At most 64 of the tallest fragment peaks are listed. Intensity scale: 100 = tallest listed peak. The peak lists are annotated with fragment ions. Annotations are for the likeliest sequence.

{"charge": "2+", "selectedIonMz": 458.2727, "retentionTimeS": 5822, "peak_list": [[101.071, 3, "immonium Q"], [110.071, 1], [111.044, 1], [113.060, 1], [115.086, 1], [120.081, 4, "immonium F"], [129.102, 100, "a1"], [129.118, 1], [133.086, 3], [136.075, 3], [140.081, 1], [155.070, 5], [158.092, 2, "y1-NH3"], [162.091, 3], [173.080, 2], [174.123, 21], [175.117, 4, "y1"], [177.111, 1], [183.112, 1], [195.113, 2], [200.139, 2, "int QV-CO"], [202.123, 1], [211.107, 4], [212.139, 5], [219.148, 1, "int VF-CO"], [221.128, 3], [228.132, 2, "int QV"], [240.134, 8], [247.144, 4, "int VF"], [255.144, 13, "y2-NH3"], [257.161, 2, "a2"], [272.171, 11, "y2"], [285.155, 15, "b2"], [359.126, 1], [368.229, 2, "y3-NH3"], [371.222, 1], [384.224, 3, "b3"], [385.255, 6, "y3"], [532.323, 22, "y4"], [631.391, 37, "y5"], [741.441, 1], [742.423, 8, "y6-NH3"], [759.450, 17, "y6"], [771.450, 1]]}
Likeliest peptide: (cam)-VQVFLPR
Confidence: 90%
Mods: carbamidomethylation on the N-terminus; Monoisotopic mass: 914.5338 Da; Precursor mass error: -3.2 ppm; Cleavages seen: 6 of 6; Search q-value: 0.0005; From protein: Serpin B8 (SERPINB8, P50452); Residues: 264-270; Protein's organism: Homo sapiens; Neutral mass: 914.531 Da; Residues whose order the peaks leave open: none

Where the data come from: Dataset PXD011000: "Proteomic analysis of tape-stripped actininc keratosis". The sample originates from Homo sapiens. Conditions of this sample: material: tape-stripped skin stratum corneum; clinical group: actinic keratosis. Enzyme: trypsin. Peptides were fragmented with HCD and the spectra were recorded on Q Exactive.